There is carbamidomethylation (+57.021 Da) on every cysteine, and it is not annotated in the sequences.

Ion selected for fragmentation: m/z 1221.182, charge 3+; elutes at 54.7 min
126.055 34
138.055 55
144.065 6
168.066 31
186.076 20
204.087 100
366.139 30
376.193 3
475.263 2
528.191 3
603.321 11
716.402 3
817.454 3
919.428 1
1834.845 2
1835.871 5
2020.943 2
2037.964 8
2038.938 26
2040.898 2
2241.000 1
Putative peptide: WTNDLGSN(HexNAc5Hex5)MTIGAVNSR - 0.90
Modifications: an N-glycan of composition HexNAc5Hex5 on N8
Explained intensity: 86%
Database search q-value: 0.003
Organism: Gallus gallus
Observed mass: 3660.524 Da
Order taken from the database: W1-M9, G12-A13, N15-R17
Peak labels:
HexNAc fragment: 138.055
HexNAc fragment: 144.065
HexNAc-2H2O: 168.066
HexNAc-H2O: 186.076
HexNAc: 204.087
HexHexNAc: 366.139
y3: 376.193
y4: 475.263
Hex2HexNAc: 528.191
y6: 603.321
y7: 716.402
y8: 817.454
Y0: 1835.871
Y1: 2038.938

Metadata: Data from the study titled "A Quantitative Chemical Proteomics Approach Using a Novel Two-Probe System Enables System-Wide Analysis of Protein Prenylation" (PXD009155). The study covers Homo sapiens and Mus musculus. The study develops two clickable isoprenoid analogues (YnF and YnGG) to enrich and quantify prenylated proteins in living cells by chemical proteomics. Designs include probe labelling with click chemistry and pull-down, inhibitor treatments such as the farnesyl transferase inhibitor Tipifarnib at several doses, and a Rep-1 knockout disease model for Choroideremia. Proteolysis was carried out with trypsin. Spectra from Q Exactive.